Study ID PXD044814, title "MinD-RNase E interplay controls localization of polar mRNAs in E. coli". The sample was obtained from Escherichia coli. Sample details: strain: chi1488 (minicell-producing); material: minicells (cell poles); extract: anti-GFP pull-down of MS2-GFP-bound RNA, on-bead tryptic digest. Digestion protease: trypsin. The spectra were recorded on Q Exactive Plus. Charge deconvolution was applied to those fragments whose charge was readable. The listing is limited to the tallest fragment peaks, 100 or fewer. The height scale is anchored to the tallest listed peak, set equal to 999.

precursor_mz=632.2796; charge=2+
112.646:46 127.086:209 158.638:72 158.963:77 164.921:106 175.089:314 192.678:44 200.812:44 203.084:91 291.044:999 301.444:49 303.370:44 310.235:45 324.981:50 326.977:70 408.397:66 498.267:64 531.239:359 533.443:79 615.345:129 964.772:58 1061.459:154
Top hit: AMSDDEPKQDK
Confidence: weak, 60%
Annotated peaks:
175.09,a2
203.08,b2
531.24,y9^2+
615.35,y5
1061.46,y9